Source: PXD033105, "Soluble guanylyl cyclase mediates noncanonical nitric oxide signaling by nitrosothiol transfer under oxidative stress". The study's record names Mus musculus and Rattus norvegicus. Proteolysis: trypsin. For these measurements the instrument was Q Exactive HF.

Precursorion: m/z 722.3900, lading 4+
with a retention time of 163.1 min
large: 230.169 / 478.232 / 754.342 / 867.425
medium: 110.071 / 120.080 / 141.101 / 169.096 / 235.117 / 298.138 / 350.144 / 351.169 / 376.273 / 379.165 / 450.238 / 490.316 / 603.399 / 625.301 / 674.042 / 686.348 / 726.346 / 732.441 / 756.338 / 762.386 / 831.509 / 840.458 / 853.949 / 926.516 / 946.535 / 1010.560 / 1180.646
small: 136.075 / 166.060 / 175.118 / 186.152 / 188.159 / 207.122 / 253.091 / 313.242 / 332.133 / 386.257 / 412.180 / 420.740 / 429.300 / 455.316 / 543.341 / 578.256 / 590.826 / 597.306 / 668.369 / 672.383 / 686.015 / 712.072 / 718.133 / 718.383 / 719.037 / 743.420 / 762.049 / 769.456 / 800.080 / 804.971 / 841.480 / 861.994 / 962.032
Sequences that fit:
- (+229.16)-C(+45.99)VFELPAENAK(+229.16)PHDVEINK(+229.16) (99%)
Molecular formula: C120[13C]12H211N28[15N]3O36S2 | Mass error: -2.7 ppm | Matched intensity: 90% | Bonds covered: 17 of 18 | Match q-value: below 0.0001 | Measured neutral mass: 2885.531 Da | Order taken from the database: P12-H13
Interpreted peaks: 110.071 = immonium H, 120.080 = immonium F, 141.101 = internal PA-CO, 169.096 = internal PA, 207.122 = internal PH-CO, 230.169 = tag ion, 235.117 = internal PH, 253.091 = internal HD, 298.138 = internal PAE, 350.144 = internal PHD, 351.169 = a1, 376.273 = y1, 379.165 = b1, 412.180 = internal PAEN, 429.300 = internal AK(+229.16), 450.238 = a2, 455.316 = internal K(+229.16)P, 478.232 = b2, 490.316 = y2, 543.341 = internal NAK(+229.16), 578.256 = internal PHDVE, 590.826 = y8++, 597.306 = a3, 603.399 = y3, 625.301 = b3, 672.383 = internal ENAK(+229.16), 674.042 = y14+++, 686.015 = b14+++, 686.348 = b14+++ isotope, 718.133 = precursor-NH3++++, 718.383 = precursor-NH3++++ isotope, 719.037 = b15+++, 726.346 = a4, 732.441 = y4, 754.342 = b4, 762.049 = b16+++, 762.386 = b16+++ isotope, 769.456 = y9++, 804.971 = y10++, 831.509 = y5, 853.949 = b11++, 861.994 = y11++, 867.425 = b5, 926.516 = y12++, 946.535 = y6, 962.032 = y13++, 1010.560 = y14++, 1180.646 = y8